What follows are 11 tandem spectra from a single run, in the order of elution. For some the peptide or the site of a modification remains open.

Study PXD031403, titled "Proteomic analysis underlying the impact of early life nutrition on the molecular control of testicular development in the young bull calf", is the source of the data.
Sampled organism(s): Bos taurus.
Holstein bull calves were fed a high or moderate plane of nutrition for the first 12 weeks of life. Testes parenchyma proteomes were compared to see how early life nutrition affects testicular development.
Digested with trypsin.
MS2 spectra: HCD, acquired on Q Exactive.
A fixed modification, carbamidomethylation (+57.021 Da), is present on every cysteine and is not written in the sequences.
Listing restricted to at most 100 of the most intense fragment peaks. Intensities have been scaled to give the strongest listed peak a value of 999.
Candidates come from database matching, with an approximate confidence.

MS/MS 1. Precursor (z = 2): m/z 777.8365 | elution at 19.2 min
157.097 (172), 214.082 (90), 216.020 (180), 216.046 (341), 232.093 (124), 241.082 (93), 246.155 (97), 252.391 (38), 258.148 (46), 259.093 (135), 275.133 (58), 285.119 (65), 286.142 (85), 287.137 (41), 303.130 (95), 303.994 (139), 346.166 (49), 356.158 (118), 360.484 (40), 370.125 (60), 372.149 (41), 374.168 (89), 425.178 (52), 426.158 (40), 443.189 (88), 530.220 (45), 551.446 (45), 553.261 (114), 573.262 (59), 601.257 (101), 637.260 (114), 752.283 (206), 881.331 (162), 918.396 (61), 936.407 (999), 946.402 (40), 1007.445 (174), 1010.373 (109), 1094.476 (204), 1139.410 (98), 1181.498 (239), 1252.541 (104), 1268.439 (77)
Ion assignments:
553.261 y5
936.407 y10
1007.445 y11 +A
1094.476 y12 +S
1181.498 y13 +S
1252.541 y14 +A
232.093 b3 +SSG
303.130 b4 +A
374.168 b5 +A
918.396 y10-H2O
214.082 b3-H2O
285.119 b4-H2O
356.158 b5-H2O
443.189 b6-H2O
530.220 b7-H2O
601.257 b8-H2O
275.133 a4
287.137 int SGAA
Leading candidate: SSGAASSAPGGGDGGEYK
Confidence in the match: 90%
Probably co-isolated: GVEEEEEDGEM(+15.99)RE/2 at m/z 777.30, with b2 157.097, b3 286.142, y5 637.260, y6 752.283, y7 881.331, y8 1010.373, y9 1139.410

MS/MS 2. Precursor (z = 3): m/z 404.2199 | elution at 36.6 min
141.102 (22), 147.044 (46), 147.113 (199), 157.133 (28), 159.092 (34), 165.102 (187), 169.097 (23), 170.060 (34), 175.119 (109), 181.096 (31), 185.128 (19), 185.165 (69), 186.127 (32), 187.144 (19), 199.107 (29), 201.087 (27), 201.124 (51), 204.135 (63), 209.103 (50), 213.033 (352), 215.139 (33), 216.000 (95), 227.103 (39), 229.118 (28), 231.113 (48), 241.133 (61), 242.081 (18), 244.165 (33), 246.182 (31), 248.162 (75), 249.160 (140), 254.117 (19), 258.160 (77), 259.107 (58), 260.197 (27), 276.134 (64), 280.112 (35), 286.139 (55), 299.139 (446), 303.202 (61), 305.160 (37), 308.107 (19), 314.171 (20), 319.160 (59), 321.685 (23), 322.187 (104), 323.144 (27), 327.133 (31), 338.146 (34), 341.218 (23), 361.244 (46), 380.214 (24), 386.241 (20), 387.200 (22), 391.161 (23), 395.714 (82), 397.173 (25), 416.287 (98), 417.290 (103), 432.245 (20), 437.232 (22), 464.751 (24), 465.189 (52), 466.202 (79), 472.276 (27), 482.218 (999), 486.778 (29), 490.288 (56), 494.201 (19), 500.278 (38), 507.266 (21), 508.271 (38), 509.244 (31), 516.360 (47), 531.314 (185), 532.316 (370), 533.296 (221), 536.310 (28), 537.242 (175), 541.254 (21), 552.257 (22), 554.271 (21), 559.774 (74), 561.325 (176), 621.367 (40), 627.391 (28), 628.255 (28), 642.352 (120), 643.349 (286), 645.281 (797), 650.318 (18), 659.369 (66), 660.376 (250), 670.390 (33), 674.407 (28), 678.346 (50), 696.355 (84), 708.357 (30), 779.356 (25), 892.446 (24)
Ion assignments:
147.113 y1 +K
248.162 y2 +T
361.244 y3 +L
490.288 y4 +E
561.325 y5 +A
674.407 y6 +L
209.103 b2 +AH
338.146 b3 +E
466.202 b4 +Q
537.242 b5 +A
472.276 y4-H2O
509.244 a5
Leading candidate: AHEQALAELTK
Confidence in the match: 90%

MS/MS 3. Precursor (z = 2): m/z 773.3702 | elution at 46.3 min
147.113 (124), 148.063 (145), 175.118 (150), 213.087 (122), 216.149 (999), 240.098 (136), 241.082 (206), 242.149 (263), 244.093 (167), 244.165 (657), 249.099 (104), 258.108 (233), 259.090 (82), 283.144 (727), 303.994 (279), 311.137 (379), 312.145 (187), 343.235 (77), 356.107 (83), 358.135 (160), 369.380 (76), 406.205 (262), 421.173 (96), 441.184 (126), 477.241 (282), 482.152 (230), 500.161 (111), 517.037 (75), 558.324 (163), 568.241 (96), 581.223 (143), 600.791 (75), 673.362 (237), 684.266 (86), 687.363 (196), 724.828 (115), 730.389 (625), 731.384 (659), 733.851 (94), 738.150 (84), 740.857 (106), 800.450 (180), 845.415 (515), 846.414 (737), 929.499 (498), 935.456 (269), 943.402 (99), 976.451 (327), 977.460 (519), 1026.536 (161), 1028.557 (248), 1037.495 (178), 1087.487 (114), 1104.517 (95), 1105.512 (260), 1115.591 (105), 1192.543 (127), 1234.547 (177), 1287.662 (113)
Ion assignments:
147.113 y1 +K
244.165 y2 +P
343.235 y3 +V
558.324 y5 +SQ
687.363 y6 +E
800.450 y7 +L
929.499 y8 +E
1028.557 y9 +V
1115.591 y10 +S
1287.662 y12 +DG
259.090 b2 +EE
241.082 b2-H2O
356.107 b3-H2O
500.161 b5-H2O
Leading candidate: EEDGSVELESQVPK
Confidence in the match: 99%

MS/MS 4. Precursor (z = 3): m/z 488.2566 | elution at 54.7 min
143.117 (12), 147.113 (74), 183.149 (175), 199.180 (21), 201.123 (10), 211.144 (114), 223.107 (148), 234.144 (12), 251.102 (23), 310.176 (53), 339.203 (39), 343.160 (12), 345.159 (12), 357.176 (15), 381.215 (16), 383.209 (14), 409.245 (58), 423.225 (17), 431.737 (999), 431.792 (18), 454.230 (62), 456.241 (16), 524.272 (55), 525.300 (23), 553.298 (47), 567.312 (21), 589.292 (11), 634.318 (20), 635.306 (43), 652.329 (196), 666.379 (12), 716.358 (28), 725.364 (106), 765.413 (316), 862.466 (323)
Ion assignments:
147.113 y1 +K
Leading candidate: ADGSSAELWTGLKK
Confidence in the match: 60%

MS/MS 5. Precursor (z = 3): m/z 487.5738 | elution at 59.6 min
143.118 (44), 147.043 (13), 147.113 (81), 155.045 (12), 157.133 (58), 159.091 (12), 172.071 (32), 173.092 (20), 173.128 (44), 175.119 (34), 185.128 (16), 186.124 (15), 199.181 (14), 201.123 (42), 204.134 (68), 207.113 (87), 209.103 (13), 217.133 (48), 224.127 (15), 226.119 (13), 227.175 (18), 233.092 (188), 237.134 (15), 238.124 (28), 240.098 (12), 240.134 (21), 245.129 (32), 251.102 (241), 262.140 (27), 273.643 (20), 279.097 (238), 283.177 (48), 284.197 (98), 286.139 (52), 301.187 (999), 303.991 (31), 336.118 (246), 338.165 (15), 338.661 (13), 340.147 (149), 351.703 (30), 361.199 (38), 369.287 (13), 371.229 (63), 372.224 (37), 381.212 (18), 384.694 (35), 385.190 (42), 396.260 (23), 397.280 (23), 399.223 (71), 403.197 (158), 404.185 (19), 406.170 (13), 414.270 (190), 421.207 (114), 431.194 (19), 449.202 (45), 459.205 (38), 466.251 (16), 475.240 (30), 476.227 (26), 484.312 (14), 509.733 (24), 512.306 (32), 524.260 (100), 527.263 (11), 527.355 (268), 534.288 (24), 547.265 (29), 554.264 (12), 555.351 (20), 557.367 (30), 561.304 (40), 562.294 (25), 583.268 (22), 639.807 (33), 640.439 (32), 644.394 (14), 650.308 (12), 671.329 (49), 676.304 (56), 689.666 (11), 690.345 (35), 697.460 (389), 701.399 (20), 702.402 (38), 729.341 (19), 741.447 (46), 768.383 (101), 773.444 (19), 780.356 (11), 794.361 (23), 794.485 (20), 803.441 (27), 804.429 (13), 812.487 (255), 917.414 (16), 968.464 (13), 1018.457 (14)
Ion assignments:
175.119 y1 +R
361.199 y2 +W
524.260 y3 +Y
671.329 y4 +F
768.383 y5 +P
384.694 y5++
968.464 y7 +AE
240.098 b2-NH3
475.240 b4-H2O
476.227 b4-NH3
238.124 b4-H2O++
547.265 b5-NH3
273.643 b5-H2O++
676.304 b6-NH3
338.165 b6-H2O++
159.091 imm. W
Leading candidate: QQVHAEPFYWR
Confidence in the match: 90%

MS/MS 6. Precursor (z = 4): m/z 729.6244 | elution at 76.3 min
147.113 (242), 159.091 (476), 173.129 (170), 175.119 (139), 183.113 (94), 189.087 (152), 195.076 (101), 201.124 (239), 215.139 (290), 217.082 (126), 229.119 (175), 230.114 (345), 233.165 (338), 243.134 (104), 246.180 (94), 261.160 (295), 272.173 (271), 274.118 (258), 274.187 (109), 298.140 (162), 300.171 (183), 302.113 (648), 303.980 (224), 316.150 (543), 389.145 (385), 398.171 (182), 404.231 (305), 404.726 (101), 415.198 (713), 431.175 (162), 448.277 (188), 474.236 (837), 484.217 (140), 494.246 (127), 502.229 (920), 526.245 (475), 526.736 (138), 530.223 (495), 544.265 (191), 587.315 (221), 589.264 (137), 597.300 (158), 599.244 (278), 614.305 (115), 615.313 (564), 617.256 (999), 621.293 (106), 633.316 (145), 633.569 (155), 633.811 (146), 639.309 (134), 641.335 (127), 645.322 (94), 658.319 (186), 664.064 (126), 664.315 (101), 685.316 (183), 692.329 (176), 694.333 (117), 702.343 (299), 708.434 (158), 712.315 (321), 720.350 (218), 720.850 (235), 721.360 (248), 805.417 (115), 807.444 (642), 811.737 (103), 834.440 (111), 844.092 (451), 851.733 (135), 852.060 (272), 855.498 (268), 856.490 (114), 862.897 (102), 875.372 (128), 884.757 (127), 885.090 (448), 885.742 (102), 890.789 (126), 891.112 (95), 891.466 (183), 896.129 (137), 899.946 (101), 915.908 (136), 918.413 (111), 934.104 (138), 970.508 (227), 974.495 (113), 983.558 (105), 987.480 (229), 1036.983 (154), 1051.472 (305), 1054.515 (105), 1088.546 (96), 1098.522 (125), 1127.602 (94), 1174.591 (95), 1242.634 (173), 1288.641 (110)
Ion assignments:
175.119 y1 +R
274.187 y2 +V
807.444 y7
404.231 y7++
970.508 y8 +Y
1174.591 y10 +GF
1288.641 y11 +N
896.129 y23+++
230.114 b2 +TQ
721.360 b12++
899.946 b16++
805.417 b14-H2O++
Leading candidate: TQPLQHHNLLVCSVNGFYPGHIEVR
Confidence in the match: 90%

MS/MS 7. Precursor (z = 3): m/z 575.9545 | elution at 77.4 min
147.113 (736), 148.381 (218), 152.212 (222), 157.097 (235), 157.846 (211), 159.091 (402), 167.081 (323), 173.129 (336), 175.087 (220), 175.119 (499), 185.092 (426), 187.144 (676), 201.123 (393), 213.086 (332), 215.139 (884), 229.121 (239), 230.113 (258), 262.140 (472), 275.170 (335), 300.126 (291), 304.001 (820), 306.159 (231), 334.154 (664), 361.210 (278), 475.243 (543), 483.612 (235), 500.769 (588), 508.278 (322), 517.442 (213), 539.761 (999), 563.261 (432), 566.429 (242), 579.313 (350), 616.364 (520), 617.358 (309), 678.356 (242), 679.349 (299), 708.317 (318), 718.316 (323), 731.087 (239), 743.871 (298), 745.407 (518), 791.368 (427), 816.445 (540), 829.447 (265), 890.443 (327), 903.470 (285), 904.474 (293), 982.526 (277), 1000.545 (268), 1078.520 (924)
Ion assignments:
147.113 y1 +K
275.170 y2 +Q
616.364 y5 +EVL
745.407 y6 +E
816.445 y7 +A
903.470 y8 +S
500.769 y9++ +P
334.154 b2 +FW
563.261 b4 +QT
982.526 y9-H2O
708.317 b5-H2O
306.159 a2
159.091 imm. W
904.474 y8 13C
Leading candidate: FWQTYPSAEEVLQK
Confidence in the match: 99%

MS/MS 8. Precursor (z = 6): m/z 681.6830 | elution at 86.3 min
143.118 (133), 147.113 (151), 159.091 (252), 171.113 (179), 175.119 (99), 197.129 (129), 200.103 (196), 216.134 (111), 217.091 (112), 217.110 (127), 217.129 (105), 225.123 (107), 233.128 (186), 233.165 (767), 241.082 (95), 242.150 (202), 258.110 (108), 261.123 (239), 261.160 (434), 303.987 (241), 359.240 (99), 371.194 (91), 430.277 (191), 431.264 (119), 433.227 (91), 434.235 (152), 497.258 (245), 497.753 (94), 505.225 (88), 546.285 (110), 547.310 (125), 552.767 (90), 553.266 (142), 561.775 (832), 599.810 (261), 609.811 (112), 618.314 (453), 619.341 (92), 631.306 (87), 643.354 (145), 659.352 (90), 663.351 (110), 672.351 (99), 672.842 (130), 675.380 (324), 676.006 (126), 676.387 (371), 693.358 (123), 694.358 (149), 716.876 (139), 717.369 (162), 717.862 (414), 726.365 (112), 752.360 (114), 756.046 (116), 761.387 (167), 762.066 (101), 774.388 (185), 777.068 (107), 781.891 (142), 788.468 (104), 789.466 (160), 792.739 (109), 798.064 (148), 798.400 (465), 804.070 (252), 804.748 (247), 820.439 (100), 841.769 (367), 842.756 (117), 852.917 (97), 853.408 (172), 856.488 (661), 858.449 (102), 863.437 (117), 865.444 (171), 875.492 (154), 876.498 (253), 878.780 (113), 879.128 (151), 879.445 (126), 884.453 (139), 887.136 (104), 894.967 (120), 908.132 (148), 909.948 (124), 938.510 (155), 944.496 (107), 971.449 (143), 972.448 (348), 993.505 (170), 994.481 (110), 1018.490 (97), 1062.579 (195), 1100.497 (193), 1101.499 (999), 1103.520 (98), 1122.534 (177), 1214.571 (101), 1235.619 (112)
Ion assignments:
175.119 y1 +R
359.240 y3 +AL
430.277 y4 +A
856.488 y8
643.354 y12++
716.876 y13++ +M(+15.99)
774.388 y14++ +D
894.967 y16++ +QI
944.496 y17++ +V
761.387 y20+++ +EQH
804.070 y21+++ +Q
841.769 y22+++ +I
884.453 y23+++ +Q
908.132 y24+++ +A
752.360 b6
865.444 b7 +I
433.227 b7++
993.505 b8 +Q
497.258 b8++
1122.534 b9 +E
561.775 b9++
1235.619 b10 +L
618.314 b10++
717.862 b12++ +QA
781.891 b13++ +Q
972.448 b24+++
552.767 b9-H2O++
553.266 b9-NH3++
609.811 b10-NH3++
371.194 int EIQ
Leading candidate: KLHDEEIQELQAQIQEQHVQIDM(+15.99)DVSKPDLTAALR
Confidence in the match: 98%
Probably co-isolated: FLEDYFDGNLK/2 at m/z 680.83, with y1 147.113, b2 261.160, y4 431.264, b4 505.225, y5 546.285, y6 693.358, y8 971.449

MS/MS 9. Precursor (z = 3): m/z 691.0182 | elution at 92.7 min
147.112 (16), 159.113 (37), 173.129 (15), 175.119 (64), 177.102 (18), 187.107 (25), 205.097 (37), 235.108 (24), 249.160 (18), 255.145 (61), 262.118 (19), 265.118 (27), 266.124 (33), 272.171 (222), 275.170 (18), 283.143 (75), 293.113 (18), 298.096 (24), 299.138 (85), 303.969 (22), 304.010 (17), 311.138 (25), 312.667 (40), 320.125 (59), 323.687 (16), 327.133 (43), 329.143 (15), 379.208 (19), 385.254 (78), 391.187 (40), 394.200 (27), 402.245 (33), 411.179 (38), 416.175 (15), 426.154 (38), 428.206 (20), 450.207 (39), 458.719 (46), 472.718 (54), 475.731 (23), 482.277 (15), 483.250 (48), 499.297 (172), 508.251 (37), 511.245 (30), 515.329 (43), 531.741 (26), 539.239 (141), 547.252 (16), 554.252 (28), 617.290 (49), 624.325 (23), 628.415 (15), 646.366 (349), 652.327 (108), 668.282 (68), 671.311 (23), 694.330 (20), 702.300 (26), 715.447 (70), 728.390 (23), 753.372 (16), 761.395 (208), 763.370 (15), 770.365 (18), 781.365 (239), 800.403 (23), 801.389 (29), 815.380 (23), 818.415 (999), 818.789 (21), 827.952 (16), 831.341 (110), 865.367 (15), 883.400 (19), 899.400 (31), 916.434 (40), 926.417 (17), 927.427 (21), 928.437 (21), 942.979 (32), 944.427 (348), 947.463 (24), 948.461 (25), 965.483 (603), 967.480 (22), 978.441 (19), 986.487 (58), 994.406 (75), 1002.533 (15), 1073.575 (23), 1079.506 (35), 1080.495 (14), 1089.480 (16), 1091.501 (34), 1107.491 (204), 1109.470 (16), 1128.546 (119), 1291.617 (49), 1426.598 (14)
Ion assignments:
147.112 y1 +K
275.170 y3 +AG
1002.533 y10
1073.575 y11 +A
827.952 y16++
942.979 y18++ +DD
986.487 y19++ +S
187.107 b2 +VS
499.297 y5-H2O
159.113 a2
Leading candidate: VSDDTVMHLATAEALLEAGK
Confidence in the match: 90%
Probably co-isolated: ICHQIEYYFGDFNLPR/3 at m/z 691.33, with y1 175.119, y2 272.171, y3 385.254, b3 411.179, b4 539.239, y5 646.366, y6 761.395, b6 781.365, y7 818.415, b7 944.427, y8 965.483, b8 1107.491, y9 1128.546, b11 1426.598

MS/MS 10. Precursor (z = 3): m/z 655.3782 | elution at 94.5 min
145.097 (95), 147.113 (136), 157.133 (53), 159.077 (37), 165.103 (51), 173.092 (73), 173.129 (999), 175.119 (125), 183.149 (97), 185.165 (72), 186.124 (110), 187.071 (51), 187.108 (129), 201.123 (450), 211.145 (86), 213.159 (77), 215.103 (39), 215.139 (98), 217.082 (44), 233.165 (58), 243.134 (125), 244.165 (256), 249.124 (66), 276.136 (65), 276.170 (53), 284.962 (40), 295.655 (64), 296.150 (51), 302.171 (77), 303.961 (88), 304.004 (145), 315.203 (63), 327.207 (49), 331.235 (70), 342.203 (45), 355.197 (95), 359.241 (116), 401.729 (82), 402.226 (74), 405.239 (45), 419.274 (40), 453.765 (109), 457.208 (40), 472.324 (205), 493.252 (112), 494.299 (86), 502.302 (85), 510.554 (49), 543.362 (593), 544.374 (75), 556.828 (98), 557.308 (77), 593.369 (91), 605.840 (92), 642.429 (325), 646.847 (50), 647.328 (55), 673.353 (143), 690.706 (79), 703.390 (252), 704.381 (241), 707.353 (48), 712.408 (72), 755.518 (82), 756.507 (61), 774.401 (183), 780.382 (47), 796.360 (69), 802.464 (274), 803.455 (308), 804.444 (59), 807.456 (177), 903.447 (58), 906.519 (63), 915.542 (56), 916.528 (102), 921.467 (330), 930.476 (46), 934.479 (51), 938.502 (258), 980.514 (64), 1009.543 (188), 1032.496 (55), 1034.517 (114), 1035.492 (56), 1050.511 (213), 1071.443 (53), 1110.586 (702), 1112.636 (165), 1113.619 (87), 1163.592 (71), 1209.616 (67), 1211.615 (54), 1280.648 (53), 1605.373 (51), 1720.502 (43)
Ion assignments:
175.119 y1 +R
359.241 y3 +IA
472.324 y4 +I
543.362 y5 +A
642.429 y6 +V
755.518 y7 +L
1113.619 y10 +NDE
186.124 b2 +GK
1209.616 b11
803.455 b15++
Leading candidate: GKLPIVNENDELVAIIAR
Confidence in the match: 90%
Probably co-isolated: TVTAMDVVYALK/2 at m/z 655.85, with y1 147.113, b2 201.123, b3 302.171, y3 331.235, y4 494.299, y5 593.369, y7 807.456, y8 938.502, y9 1009.543, y10 1110.586

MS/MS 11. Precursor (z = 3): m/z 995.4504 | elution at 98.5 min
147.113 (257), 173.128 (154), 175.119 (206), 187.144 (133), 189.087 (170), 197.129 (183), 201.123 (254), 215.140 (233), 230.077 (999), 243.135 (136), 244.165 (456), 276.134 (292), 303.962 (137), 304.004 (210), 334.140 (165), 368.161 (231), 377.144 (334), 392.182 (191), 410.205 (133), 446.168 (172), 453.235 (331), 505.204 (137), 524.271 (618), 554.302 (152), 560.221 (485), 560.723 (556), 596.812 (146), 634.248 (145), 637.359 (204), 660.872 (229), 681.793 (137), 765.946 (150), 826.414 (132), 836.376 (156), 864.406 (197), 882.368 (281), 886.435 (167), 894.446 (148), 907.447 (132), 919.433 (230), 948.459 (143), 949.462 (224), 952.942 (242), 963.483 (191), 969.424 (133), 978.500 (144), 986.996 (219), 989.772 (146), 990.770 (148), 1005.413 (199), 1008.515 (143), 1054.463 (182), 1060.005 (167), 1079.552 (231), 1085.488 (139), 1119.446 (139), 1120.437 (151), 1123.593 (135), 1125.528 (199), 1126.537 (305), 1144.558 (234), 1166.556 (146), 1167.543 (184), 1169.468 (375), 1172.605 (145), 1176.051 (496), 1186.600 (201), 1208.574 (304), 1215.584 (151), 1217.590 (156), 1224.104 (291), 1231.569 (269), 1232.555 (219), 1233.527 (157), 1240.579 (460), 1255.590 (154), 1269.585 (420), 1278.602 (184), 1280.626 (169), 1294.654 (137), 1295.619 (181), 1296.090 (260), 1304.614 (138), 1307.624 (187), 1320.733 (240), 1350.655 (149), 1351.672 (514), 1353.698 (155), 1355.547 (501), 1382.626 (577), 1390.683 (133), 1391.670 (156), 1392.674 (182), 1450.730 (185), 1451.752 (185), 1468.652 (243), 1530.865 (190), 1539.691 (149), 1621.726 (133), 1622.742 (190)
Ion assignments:
147.113 y1 +K
1186.600 y10
894.446 y15++
1060.005 y18++ +EAM
1125.528 y19++ +M
1176.051 y20++ +T
1240.579 y21++ +E
1304.614 y22++ +Q
230.077 b2 +DN
377.144 b3 +F
505.204 b4 +Q
634.248 b5 +E
1167.543 y20-NH3++
1208.574 y21-CH4SO++
1231.569 y21-H2O++
1296.090 y22-NH3++
989.772 precursor-NH3+++
Leading candidate: DNFQETMEAMHIM(+15.99)GFSHEEILSMLK
Confidence in the match: 80%
Close rivals: DNFQETMEAM(+15.99)HIMGFSHEEILSMLK (10%)